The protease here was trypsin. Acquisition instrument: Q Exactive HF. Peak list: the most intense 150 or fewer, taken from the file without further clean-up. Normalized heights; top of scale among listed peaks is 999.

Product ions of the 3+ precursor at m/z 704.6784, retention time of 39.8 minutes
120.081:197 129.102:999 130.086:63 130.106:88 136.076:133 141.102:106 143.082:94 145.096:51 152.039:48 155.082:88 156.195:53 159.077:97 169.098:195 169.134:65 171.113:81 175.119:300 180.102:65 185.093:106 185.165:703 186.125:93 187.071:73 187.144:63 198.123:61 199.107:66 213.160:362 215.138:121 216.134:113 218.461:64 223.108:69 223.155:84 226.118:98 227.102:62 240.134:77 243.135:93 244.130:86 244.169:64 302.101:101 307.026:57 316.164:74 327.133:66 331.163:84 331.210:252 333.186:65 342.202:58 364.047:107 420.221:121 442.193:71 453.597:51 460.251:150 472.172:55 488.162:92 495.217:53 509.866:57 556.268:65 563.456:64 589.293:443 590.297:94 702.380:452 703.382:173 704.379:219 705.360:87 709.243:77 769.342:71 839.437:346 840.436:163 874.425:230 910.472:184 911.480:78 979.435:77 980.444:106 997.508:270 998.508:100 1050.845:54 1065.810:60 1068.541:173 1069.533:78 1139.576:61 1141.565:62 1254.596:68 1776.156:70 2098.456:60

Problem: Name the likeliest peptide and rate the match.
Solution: {"VLESKDADDAASAHIEEGVR": 0.99}

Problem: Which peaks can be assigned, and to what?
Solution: 185.165: a2, 702.380: y6, 589.293: y5, 213.160: b2, 839.437: y7, 175.119: y1, 997.508: y9, 331.210: y3, 910.472: y8, 1068.541: y10, 703.382: y6 isotope, 840.436: y7 isotope, 460.251: y4, 215.138: internal LE-CO, 420.221: y7++, 216.134: internal SK, 998.508: y9 isotope, 159.077: internal AS, 143.082: internal AA, 590.297: y5 isotope, 243.135: internal LE, 244.130: internal KD, 331.163: internal SKD, 911.480: y8 isotope, 187.071: internal DA, 769.342: y15-H2O++, 1254.596: y12, 1139.576: y11, 198.123: internal SK-H2O, 342.202: b3

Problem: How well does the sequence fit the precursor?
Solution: The calculated value is m/z 704.6783, and the resulting error is +0.1 ppm.

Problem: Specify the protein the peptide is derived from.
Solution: Septin (IFM46972_08663, A0A8H3P994, Aspergillus udagawae), residues 44 to 63 (shared; other genes: 5).

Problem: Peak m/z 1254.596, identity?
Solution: You are looking at y12 at m/z 1254.596, which corresponds to the last 12 residues (DAASAHIEEGVR), charge 1+.

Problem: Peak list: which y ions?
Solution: y1, y3, y4, y5, y6, y7, y8, y9, y10, y11 and y12.